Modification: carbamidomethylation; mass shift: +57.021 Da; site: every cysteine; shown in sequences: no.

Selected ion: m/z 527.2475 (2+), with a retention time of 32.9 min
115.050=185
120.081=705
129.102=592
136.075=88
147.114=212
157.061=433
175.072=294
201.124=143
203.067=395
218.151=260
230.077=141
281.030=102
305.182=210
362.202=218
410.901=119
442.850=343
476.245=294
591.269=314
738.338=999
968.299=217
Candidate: SDIFDNGSAK (99%)
Modified residues: none; Molecular formula: C44H68N12O18; Protein match: Lipoprotein (HMPREF9195_00144, A0AA87TG13); Residues: 54-63; Observed mass: 1052.480 Da; Order not shown by the fragments: S1-D2
Peak annotations: 738.338: y7, 120.081: imm(F), 129.102: y1-H2O, 203.067: b2, 591.269: y6, 476.245: y5, 175.072: a2, 218.151: y2, 362.202: y4, 147.114: y1, 305.182: y3, 201.124: y2-NH3, 230.077: int DN

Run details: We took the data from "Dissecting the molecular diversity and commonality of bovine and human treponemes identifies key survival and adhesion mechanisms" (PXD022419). The proteins had been digested by trypsin. The experiment used Q Exactive as its mass spectrometer.